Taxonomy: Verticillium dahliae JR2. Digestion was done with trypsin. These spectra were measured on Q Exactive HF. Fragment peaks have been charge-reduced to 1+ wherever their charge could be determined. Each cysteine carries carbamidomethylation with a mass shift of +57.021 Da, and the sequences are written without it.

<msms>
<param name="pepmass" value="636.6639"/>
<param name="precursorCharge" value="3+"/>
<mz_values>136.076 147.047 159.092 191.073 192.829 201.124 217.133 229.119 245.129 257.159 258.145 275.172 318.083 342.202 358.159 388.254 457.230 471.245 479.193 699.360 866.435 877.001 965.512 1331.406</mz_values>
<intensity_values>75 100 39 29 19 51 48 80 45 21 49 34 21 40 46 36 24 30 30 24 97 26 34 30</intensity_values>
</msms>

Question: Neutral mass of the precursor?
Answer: The m/z less the proton mass (1.00728), all multiplied by 3, is 1906.970 Da.

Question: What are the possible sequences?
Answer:
* VEEVLEPFVYEWIQK	near certain

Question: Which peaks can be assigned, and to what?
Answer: y2 275.172, y3 388.254, y6 866.435, y7 965.512, b2 229.119, b3 358.159, b4 457.230, b6 699.360, y2-H2O 257.159, y2-NH3 258.145, a2 201.124, internal PF-CO 217.133, internal PF 245.129, internal EVL 342.202, internal EEVL 471.245, internal YEW 479.193, immonium Y 136.076, immonium W 159.092